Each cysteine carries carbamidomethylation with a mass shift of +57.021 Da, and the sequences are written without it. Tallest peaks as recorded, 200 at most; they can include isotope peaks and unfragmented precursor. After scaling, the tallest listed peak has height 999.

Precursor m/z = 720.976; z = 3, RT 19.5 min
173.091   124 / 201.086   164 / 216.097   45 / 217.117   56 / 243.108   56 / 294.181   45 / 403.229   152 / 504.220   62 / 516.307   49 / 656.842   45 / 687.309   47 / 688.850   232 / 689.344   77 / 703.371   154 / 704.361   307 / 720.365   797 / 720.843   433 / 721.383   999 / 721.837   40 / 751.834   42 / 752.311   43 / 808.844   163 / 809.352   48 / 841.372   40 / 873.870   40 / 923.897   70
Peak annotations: 173.091 [a2], 201.086 [b2], 216.097 [int NT], 403.229 [y3], 516.307 [y4], 687.309 [y11++], 751.834 [y12++], 808.844 [y13++], 809.352 [y13++ isotope], 923.897 [y15++]
Best match: AENTENEDTENM[Oxidation]NHIVER
Probability correct: 0.90
Alternatives: -
Calculated monoisotopic mass: 2159.9026 Da
Bonds covered: 7 of 17
Source protein: Ubiquitin-like domain-containing protein (A0A7M7T9E3)
Stretches of unproven order: A1-E2, T4-E5, D8-H14, V16-R18

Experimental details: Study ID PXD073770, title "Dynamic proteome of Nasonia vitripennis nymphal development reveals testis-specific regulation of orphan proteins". The sample originates from Nasonia vitripennis. Digestion was done with trypsin. Which instrument? Q Exactive HF.